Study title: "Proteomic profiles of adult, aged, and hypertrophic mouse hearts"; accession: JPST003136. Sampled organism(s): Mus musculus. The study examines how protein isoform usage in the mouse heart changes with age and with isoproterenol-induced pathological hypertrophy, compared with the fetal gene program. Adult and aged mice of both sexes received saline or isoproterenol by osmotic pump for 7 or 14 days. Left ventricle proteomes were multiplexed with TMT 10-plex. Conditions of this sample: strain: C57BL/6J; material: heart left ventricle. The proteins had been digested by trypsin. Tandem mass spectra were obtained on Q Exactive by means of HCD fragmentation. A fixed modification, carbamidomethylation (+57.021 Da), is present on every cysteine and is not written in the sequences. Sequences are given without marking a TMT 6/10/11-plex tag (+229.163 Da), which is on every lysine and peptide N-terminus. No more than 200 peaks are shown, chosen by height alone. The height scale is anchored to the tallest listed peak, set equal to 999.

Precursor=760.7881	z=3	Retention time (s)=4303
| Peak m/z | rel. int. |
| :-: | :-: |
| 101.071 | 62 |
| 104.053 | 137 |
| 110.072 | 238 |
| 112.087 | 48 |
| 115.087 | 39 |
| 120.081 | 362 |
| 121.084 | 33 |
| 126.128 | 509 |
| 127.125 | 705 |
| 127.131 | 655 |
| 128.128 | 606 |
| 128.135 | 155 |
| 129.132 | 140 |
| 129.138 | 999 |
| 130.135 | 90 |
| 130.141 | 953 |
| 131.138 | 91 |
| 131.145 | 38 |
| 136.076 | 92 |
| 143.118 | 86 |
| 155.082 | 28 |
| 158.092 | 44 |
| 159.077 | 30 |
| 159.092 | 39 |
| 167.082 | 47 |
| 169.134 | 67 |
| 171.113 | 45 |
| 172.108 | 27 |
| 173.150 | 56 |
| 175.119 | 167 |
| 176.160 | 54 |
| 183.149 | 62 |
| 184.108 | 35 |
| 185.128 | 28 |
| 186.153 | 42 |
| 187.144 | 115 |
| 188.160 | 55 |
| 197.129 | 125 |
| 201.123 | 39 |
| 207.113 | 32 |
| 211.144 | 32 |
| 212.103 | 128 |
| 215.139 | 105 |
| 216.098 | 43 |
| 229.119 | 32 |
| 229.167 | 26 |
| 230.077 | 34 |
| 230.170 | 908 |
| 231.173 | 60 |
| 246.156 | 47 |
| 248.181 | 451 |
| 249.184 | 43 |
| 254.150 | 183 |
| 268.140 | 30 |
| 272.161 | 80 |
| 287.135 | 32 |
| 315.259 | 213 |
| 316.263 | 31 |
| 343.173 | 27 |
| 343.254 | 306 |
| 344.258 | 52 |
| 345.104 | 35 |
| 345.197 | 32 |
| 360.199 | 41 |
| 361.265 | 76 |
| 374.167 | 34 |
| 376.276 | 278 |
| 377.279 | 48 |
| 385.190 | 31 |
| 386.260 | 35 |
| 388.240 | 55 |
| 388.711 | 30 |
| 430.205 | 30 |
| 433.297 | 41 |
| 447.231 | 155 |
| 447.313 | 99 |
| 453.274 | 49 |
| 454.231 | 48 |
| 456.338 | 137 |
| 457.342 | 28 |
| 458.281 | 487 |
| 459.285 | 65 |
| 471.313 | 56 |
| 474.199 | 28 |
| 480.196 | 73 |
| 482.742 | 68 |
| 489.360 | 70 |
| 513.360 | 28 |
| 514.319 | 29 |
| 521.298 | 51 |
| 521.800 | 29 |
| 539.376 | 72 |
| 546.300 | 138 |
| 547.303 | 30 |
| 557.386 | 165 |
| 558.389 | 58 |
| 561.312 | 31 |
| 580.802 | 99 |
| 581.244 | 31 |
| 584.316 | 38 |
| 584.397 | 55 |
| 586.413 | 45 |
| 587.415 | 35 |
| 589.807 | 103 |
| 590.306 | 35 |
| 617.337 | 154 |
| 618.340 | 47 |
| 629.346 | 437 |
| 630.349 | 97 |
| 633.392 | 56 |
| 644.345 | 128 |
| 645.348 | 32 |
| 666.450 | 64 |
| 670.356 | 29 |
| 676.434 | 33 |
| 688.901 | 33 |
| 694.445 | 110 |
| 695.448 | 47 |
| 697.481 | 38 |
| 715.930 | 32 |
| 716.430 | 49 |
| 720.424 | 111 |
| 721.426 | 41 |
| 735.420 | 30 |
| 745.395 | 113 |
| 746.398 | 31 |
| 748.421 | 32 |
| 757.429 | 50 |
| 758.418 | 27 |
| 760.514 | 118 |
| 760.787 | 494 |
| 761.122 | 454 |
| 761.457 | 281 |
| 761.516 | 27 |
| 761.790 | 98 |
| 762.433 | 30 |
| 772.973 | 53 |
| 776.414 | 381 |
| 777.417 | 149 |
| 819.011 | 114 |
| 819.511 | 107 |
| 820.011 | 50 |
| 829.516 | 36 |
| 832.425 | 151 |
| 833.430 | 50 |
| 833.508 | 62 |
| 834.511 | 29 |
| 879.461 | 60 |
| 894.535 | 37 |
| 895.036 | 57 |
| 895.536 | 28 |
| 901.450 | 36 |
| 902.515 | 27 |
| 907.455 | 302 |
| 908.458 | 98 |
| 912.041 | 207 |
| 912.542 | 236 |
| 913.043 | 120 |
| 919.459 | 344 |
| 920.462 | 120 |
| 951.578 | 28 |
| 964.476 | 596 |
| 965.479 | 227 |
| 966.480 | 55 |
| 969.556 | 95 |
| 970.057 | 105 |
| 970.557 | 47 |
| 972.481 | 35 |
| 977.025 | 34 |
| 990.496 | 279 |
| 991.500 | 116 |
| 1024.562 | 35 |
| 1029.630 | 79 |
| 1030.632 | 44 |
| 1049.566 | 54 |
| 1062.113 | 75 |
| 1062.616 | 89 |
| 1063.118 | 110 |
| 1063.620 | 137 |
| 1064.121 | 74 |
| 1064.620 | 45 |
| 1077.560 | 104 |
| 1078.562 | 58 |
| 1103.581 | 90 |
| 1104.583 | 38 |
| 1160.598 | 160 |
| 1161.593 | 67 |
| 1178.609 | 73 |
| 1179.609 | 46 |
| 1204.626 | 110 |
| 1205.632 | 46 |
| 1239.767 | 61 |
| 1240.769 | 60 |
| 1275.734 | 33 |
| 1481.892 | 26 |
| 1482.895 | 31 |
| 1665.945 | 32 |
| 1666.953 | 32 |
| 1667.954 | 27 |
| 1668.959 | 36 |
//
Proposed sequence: IN(deam)ADIAGRPLPVISWAK
Estimated probability: 0.99
Molecular formula: C100[13C]8H176N24[15N]2O27 | Error: +0.8 ppm | Matched intensity: 48% | Backbone bonds with an ion: 11 of 16 | Protein's organism: Mus musculus
Fragment ions: 112.087 immonium R-NH3, 126.128 reporter ion, 127.125 reporter ion, 127.131 reporter ion, 128.128 reporter ion, 128.135 reporter ion, 129.132 reporter ion, 129.138 reporter ion, 130.135 reporter ion, 130.141 reporter ion, 131.138 reporter ion, 131.145 reporter ion, 159.092 immonium W, 230.170 whole tag, 231.173 whole tag iso1, 315.259 a1, 316.263 a1 iso1, 343.254 b1, 344.258 b1 iso1, 376.276 y1, 377.279 y1 iso1, 447.313 y2, 458.281 b2, 459.285 b2 iso1, 521.298 b8 2+, 521.800 b8 2+ iso1, 561.312 b9-NH3 2+, 633.392 y3, 644.345 b4, 645.348 b4 iso1, 720.424 y4, 721.426 y4 iso1, 757.429 b5, 760.787 parent 3+, 761.122 parent 3+ iso1, 761.457 parent 3+ iso2, 761.790 parent 3+ iso3, 819.011 y13 2+, 819.511 y13 2+ iso1, 820.011 y13 2+ iso2, 833.508 y5, 834.511 y5 iso1, 912.041 y15 2+, 912.542 y15 2+ iso1, 913.043 y15 2+ iso2, 969.556 y16 2+, 970.057 y16 2+ iso1, 970.557 y16 2+ iso2, 1024.562 b8-NH3, 1029.630 y7, 1030.632 y7 iso1, 1239.767 y9, 1240.769 y9 iso1